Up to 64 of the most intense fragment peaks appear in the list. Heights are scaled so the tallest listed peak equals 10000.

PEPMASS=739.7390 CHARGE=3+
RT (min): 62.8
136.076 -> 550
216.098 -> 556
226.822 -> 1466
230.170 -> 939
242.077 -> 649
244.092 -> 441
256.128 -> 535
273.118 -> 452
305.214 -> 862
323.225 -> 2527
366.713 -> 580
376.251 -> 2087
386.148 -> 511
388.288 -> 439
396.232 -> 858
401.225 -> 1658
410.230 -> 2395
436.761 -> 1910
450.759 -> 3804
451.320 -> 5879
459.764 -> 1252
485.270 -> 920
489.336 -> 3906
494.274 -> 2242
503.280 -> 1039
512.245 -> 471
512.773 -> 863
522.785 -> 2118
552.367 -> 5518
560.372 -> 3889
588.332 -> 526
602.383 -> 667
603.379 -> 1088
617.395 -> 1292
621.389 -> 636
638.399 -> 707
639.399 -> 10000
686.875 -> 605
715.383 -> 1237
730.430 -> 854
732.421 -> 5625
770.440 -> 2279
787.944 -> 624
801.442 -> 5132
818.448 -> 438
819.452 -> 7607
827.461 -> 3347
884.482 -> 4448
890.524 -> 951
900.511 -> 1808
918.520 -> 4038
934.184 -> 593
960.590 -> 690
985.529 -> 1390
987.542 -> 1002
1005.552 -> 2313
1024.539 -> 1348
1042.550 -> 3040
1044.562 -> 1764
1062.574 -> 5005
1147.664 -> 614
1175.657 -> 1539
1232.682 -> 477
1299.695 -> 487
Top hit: [TMTpro]-AIAGDSVSGLGTGGMSTK[TMTpro] [very high]
PTMs: a TMTpro tag on the N-terminus and a TMTpro tag on K18 | Calculated monoisotopic mass: 2216.1968 Da | Precursor error: -0.7 ppm | Intensity explained: 72% | Bonds covered: 17 of 17 | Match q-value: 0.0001 | Neutral mass: 2216.195 Da | Stretches of unproven order: none
Peak identities: internal GTG at 216.10; internal AGD at 244.09; internal GTGG at 273.12; tag ion at 305.21; b1 at 376.25; y1 at 451.32; b2 at 489.34; y8-H2O^2 at 512.77; y2 at 552.37; b3 at 560.37; b4 at 617.40; y3-H2O at 621.39; y3 at 639.40; b5 at 732.42; y4 at 770.44; b6-H2O at 801.44; b6 at 819.45; y5 at 827.46; y6 at 884.48; a7 at 890.52; b7-H2O at 900.51; b7 at 918.52; y7 at 985.53; b8-H2O at 987.54; b8 at 1005.55; y8-H2O at 1024.54; y8 at 1042.55; b9-H2O at 1044.56; b9 at 1062.57; a10 at 1147.66; b10 at 1175.66; b11 at 1232.68; y11 at 1299.70

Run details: Digestion enzyme: trypsin. These spectra were measured on Orbitrap Fusion Lumos.